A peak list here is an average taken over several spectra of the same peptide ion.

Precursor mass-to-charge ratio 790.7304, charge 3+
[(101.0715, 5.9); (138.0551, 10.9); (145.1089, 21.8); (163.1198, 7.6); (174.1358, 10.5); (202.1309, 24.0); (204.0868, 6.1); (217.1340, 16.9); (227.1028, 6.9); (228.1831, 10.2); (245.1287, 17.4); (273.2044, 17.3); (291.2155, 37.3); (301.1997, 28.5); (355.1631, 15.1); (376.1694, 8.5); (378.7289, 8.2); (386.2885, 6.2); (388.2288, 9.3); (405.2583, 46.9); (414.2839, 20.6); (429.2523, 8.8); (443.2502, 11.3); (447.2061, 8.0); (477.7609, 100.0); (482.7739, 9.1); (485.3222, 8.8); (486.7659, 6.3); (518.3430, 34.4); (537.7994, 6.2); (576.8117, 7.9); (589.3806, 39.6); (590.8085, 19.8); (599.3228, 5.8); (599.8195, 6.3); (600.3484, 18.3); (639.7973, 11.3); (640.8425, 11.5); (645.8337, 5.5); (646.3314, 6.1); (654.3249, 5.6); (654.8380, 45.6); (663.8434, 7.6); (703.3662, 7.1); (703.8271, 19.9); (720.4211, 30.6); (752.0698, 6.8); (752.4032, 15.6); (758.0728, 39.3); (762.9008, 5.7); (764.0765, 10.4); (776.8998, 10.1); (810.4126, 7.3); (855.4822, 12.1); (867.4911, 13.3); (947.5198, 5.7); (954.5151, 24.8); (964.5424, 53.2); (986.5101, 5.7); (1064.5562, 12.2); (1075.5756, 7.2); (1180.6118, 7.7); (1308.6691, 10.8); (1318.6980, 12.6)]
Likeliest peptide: (+144.10)-GVLADRES(+79.97)PEQPFMALNK(+144.10)
How sure: 99%
Elemental formula: C95[13C]6H165N26[15N]2O33PS
Theoretical neutral mass: 2369.1694 Da
Share of listed intensity explained: 82%
Source protein: Caspase recruitment domain-containing protein 9 (Card9, A2AIV8)
Fragment ions:
[(101.0715, 5.9) imm(Q); (138.0551, 10.9) ?; (145.1089, 21.8) intact tag; (163.1198, 7.6) ?; (174.1358, 10.5) a1; (202.1309, 24.0) b1; (204.0868, 6.1) ?; (217.1340, 16.9) internal-PF-CO; (227.1028, 6.9) internal-PE; (228.1831, 10.2) ?; (245.1287, 17.4) internal-PF; (273.2044, 17.3) a2; (291.2155, 37.3) y1; (301.1997, 28.5) b2; (355.1631, 15.1) internal-PEQ; (376.1694, 8.5) internal-PFM; (378.7289, 8.2) b6++; (386.2885, 6.2) a3; (388.2288, 9.3) y2-NH3; (405.2583, 46.9) y2; (414.2839, 20.6) b3; (429.2523, 8.8) ?; (443.2502, 11.3) b7++; (447.2061, 8.0) internal-PFMA; (477.7609, 100.0) b8-H3PO4++; (482.7739, 9.1) y7++; (485.3222, 8.8) b4; (486.7659, 6.3) ?; (518.3430, 34.4) y3; (537.7994, 6.2) ?; (576.8117, 7.9) ?; (589.3806, 39.6) y4; (590.8085, 19.8) b10-H3PO4++; (599.3228, 5.8) ?; (599.8195, 6.3) ?; (600.3484, 18.3) b5; (639.7973, 11.3) b10++; (640.8425, 11.5) ?; (645.8337, 5.5) ?; (646.3314, 6.1) ?; (654.3249, 5.6) ?; (654.8380, 45.6) b11-H3PO4++; (663.8434, 7.6) ?; (703.3662, 7.1) ?; (703.8271, 19.9) b11++; (720.4211, 30.6) y5; (752.0698, 6.8) ?; (752.4032, 15.6) ?; (758.0728, 39.3) parent-H3PO4+++; (762.9008, 5.7) ?; (764.0765, 10.4) ?; (776.8998, 10.1) b13-H3PO4++; (810.4126, 7.3) ?; (855.4822, 12.1) ?; (867.4911, 13.3) y6; (947.5198, 5.7) y7-NH3; (954.5151, 24.8) b8-H3PO4; (964.5424, 53.2) y7; (986.5101, 5.7) y16-H3PO4++; (1064.5562, 12.2) ?; (1075.5756, 7.2) y8-NH3; (1180.6118, 7.7) b10-H3PO4; (1308.6691, 10.8) b11-H3PO4; (1318.6980, 12.6) y10]

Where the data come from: Derived from Mus musculus. MS/MS fragmentation: HCD.